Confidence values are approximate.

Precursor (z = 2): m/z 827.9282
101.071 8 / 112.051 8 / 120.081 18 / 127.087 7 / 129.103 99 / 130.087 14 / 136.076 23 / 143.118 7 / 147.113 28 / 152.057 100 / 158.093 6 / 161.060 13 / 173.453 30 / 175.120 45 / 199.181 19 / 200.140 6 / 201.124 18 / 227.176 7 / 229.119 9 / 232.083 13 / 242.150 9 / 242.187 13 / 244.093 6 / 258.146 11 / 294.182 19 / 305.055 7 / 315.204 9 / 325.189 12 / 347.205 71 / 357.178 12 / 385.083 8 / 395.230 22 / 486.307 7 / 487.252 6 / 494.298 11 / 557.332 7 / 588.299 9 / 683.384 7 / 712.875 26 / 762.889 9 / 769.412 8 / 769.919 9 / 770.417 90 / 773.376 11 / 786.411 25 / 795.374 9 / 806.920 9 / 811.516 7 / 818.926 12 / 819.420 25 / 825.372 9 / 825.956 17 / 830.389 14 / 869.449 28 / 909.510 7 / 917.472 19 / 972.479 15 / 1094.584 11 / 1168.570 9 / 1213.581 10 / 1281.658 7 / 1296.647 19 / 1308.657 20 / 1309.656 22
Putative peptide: DLQIGRGEPVQDTAR
Confidence: 99%
Also possible: nothing close
Modifications: none; Elemental formula: C68H115N23O25; Precursor error: -1.0 ppm; Bond coverage: 7 of 14; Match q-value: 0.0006; Residues whose order the peaks leave open: I4-R6, G7-E8, P9-D12, T13-A14
Annotation:
101.071 8 imm(Q) / 112.051 8 none / 120.081 18 none / 127.087 7 none / 129.103 99 none / 130.087 14 none / 136.076 23 none / 143.118 7 none / 147.113 28 none / 152.057 100 none / 158.093 6 y1-NH3 / 161.060 13 none / 173.453 30 none / 175.120 45 y1 / 199.181 19 none / 200.140 6 none / 201.124 18 a2 / 227.176 7 none / 229.119 9 b2 / 232.083 13 none / 242.150 9 none / 242.187 13 none / 244.093 6 none / 258.146 11 none / 294.182 19 none / 305.055 7 none / 315.204 9 none / 325.189 12 internal PVQ / 347.205 71 y3 / 357.178 12 b3 / 385.083 8 none / 395.230 22 none / 486.307 7 none / 487.252 6 none / 494.298 11 none / 557.332 7 none / 588.299 9 none / 683.384 7 b6 / 712.875 26 none / 762.889 9 none / 769.412 8 none / 769.919 9 none / 770.417 90 y14 2+ / 773.376 11 none / 786.411 25 y7 / 795.374 9 none / 806.920 9 none / 811.516 7 none / 818.926 12 precursor-H2O 2+ / 819.420 25 precursor-NH3 2+ / 825.372 9 none / 825.956 17 none / 830.389 14 none / 869.449 28 b8 / 909.510 7 none / 917.472 19 none / 972.479 15 y9 / 1094.584 11 none / 1168.570 9 y11-NH3 / 1213.581 10 none / 1281.658 7 y12-NH3 / 1296.647 19 none / 1308.657 20 b12 / 1309.656 22 b12 isotope

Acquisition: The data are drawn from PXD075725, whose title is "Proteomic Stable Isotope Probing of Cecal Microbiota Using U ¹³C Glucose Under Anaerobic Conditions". The protein sample was treated with trypsin for digestion. Instrument: Orbitrap Fusion Lumos (fragmentation by HCD).